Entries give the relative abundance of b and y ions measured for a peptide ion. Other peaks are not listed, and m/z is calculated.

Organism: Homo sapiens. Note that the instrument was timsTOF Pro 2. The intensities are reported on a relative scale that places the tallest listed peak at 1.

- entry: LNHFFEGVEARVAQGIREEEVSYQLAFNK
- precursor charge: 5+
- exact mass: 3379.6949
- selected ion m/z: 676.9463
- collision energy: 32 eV
#Mass,relative abundance,label
365.1932,0.71,b3
408.2242,0.49,y3
479.2613,0.39,y4
512.2616,0.98,b4
592.3453,1.00,y5
720.4039,0.60,y6
788.3726,0.39,b6
845.3940,0.54,b7
863.4440,0.27,y14²⁺
883.4672,0.75,y7
970.4993,0.34,y8
1073.5051,0.16,b9
1092.0532,0.74,b19²⁺
1206.1088,0.58,b21²⁺
1249.6248,0.29,b22²⁺
1331.1565,0.72,b23²⁺
$$$$

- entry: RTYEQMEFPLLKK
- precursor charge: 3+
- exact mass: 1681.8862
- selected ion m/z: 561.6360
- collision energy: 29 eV
#Mass,relative abundance,label
211.1133,0.38,b3²⁺
275.2078,0.77,y2
299.7180,0.78,y5²⁺
373.2522,0.82,y6²⁺
388.2918,0.59,y3
421.2194,0.70,b3
501.3759,0.81,y4
550.2620,0.60,b4
567.3230,0.27,y9²⁺
598.4286,0.65,y5
678.3206,0.79,b5
713.3760,0.89,y11²⁺
745.4971,1.00,y6
768.8976,0.15,b12²⁺
809.3610,0.56,b6
874.5397,0.80,y7
938.4036,0.92,b7
1005.5801,0.41,y8
1085.4720,0.30,b8
$$$$

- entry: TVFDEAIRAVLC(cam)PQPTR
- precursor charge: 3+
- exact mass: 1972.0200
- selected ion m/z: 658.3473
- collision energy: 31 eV
#Mass,relative abundance,label
348.1918,0.25,b3
373.2194,0.30,y3
502.2640,0.45,b9²⁺
598.3307,0.24,y5
599.3297,0.29,y10²⁺
655.8717,0.33,y11²⁺
736.8820,0.26,b13²⁺
755.9116,0.27,y13²⁺
758.3614,0.25,y6
800.9113,0.19,b14²⁺
813.4250,0.53,y14²⁺
871.4454,0.15,y7
886.9592,1.00,y15²⁺
1003.5208,0.33,b9
1102.5891,0.35,b10
$$$$

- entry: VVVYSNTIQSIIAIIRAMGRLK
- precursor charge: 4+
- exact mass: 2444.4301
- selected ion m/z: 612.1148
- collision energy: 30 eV
#Mass,relative abundance,label
298.2125,0.43,b3
472.7947,0.25,y8²⁺
529.3368,0.29,y9²⁺
548.3079,0.43,b5
564.8553,0.38,y10²⁺
621.3973,0.60,y11²⁺
662.3508,0.26,b6
677.9394,0.62,y12²⁺
721.4554,0.39,y13²⁺
763.3985,0.24,b7
785.4847,1.00,y14²⁺
842.0267,0.32,y15²⁺
876.4825,0.22,b8
993.0881,0.21,y18²⁺
1004.5411,0.24,b9
1074.6198,0.25,y19²⁺
1091.5731,0.20,b10
$$$$

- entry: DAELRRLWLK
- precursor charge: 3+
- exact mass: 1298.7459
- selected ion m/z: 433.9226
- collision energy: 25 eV
#Mass,relative abundance,label
260.1969,0.48,y2
316.1139,0.70,b3
371.2037,0.74,b6²⁺
427.7458,0.81,b7²⁺
429.1980,0.46,b4
436.2849,0.66,y6²⁺
492.8269,0.61,y7²⁺
520.7855,0.70,b8²⁺
557.3482,1.00,y8²⁺
577.3275,0.96,b9²⁺
585.2991,0.18,b5
592.8668,0.81,y9²⁺
1040.5636,0.44,b8
$$$$